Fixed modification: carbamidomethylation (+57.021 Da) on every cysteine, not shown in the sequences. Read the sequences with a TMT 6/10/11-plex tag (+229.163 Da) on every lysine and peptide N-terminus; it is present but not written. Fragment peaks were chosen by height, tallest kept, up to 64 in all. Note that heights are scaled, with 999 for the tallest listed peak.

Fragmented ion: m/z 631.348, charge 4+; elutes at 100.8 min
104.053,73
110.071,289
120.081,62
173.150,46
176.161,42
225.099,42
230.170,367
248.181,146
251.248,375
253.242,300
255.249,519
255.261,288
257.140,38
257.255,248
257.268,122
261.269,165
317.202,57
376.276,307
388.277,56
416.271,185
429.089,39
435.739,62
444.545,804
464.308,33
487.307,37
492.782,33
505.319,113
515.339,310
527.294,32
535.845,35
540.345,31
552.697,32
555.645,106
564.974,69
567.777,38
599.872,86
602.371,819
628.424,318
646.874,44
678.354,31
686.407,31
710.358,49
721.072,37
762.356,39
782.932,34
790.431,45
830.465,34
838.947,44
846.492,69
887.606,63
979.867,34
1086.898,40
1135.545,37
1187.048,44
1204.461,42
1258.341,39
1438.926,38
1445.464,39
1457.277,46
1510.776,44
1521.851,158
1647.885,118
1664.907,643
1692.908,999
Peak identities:
b14	1692.908
y3	602.371
a14	1664.907
cleaved tag	230.170
b4	628.424
b3	515.339
y1	376.276
H immonium	110.071
b2	416.271
b12	1521.851
y2	505.319
M immonium	104.053
b14+++	564.974
b6	846.492
b1	317.202
a2	388.277
y13++	838.947
b10-NH3++	646.874
int. SH	225.099
y2-H2O	487.307
y5	830.465
Interpretation: SVVLMSHLGRPDGNPMPEK
Assignment confidence: firm, 99%
Chemical formula: C104[13C]8H186N28[15N]2O31S2; Calculated monoisotopic mass: 2521.3551 Da; Matched intensity: 53%; Precursor neutral mass: 2521.363 Da; Order not shown by the fragments: M5-S6, H7-D12, G13-N14, P15-M16

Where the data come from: Organism(s): Cyprinodon variegatus. Sample conditions: run type: fraction series; material: liver; sex: male; TMT mix: 5 ethinyl estradiol 100 ng/L pools and 5 solvent control (DMSO) pools; time: 7 days exposure. Digestion was done with trypsin. The instrument was LTQ Orbitrap Elite.